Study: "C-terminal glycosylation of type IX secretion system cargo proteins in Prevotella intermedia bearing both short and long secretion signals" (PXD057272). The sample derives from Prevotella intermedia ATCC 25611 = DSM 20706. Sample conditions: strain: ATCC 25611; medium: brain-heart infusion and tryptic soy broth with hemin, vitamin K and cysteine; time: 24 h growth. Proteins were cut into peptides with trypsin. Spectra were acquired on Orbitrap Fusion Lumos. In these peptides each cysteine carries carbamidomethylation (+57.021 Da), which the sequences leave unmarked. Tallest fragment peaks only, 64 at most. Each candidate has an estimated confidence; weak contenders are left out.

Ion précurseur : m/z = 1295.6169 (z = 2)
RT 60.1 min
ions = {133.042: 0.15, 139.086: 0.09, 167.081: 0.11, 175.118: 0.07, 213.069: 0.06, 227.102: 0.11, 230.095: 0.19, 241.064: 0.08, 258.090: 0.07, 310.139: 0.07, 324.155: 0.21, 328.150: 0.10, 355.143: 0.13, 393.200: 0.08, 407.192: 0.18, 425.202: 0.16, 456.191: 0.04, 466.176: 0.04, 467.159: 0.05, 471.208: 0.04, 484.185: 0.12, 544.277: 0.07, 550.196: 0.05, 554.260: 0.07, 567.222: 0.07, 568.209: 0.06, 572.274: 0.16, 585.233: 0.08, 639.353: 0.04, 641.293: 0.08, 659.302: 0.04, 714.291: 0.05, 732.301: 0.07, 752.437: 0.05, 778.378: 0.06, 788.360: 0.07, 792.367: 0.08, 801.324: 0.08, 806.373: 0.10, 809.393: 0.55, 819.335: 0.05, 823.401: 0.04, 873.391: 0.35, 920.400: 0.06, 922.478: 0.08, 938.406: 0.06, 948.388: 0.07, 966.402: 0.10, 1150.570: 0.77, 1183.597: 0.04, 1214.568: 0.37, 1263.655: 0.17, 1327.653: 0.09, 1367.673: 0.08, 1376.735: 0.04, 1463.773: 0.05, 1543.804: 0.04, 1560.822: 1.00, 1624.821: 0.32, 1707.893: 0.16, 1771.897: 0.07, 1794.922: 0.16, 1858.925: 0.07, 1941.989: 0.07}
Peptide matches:
1. CPPETFSFPSLLPMIPGM[Oxidation]YAYR [0.98]
Modified residues: oxidation on M18
Explained intensity: 79%
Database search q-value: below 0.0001
Stretches of unproven order: C1-P2, P9-L11, P13-I15, P16-Y21
Peak identities:
175.118,y1+
873.391,y7+
1214.568,y10+
1327.653,y11+
1624.821,y14+
1771.897,y15+
1858.925,y16+
258.090,b2+
355.143,b3+
484.185,b4+
585.233,b5+
732.301,b6+
819.335,b7+
966.402,b8+
809.393,y7-CH4SO+
922.478,y8-CH4SO+
1150.570,y10-CH4SO+
1263.655,y11-CH4SO+
1376.735,y12-CH4SO+
1463.773,y13-CH4SO+
1560.822,y14-CH4SO+
1707.893,y15-CH4SO+
1794.922,y16-CH4SO+
1941.989,y17-CH4SO+
466.176,b4-H2O+
567.222,b5-H2O+
714.291,b6-H2O+
801.324,b7-H2O+
948.388,b8-H2O+
133.042,a1+
230.095,a2+
456.191,a4+
938.406,a8+
310.139,int(PET-H2O)
324.155,int(PPE)
328.150,int(PET)
425.202,int(PPET)
572.274,int(PPETF)
639.353,int(PSLLPM)
659.302,int(PPETFS)